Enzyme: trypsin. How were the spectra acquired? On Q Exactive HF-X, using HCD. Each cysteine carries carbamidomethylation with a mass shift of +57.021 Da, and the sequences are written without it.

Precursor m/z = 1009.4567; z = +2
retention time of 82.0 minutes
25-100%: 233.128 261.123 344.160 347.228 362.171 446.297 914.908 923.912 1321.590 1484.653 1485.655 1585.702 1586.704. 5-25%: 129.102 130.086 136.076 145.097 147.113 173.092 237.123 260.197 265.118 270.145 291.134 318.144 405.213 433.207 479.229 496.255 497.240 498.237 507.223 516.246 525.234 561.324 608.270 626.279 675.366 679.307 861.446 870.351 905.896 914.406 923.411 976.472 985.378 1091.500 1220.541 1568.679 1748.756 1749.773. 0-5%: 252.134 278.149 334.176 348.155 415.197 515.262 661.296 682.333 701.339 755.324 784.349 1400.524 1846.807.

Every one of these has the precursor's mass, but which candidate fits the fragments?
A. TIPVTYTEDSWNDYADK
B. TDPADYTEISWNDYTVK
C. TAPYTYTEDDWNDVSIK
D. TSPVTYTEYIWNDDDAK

C fits best. The number of matched b and y ions is 2 for A, 2 for B, 19 for C and 1 for D.

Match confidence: very high
Marked peaks:
| m/z | ion |
|---|---|
| 233.128 | PY-CO internal |
| 261.123 | PY internal |
| 362.171 | PYT internal |
| 1321.590 | y11 |
| 347.228 | y3 |
| 344.160 | PYT-H2O internal |
| 1586.704 | y13 iso1 |
| 923.912 | y15^2 iso1 |
| 1585.702 | y13 |
| 1485.655 | y12 iso1 |
| 914.908 | y15-H2O^2 iso1 |
| 1484.653 | y12 |
| 446.297 | y4 |
| 1091.500 | y9 |
| 1220.541 | y10 |
| 147.113 | y1 |
| 976.472 | y8 |
| 923.411 | y15^2 |
| 861.446 | y7 |
| 914.406 | y15-H2O^2 |
| 136.076 | Y immonium |
| 675.366 | y6 |
| 265.118 | YT internal |
| 173.092 | b2 |
| 145.097 | a2 |
| 237.123 | YT-CO internal |
| 270.145 | b3 |
| 260.197 | y2 |
| 1749.773 | y14 iso1 |
| 129.102 | y1-H2O |
| 561.324 | y5 |
| 516.246 | b5-H2O |
| 525.234 | PYTY internal |
| 130.086 | y1-NH3 |
| 1748.756 | y14 |
| 433.207 | b4 |
| 626.279 | PYTYT internal |
| 405.213 | a4 |
| 1568.679 | y13-NH3 |
| 679.307 | b6-H2O |
| 415.197 | b4-H2O |
| 661.296 | y11^2 |
| 755.324 | PYTYTE internal |
| 252.134 | b3-H2O |
| 784.349 | y13-H2O^2 |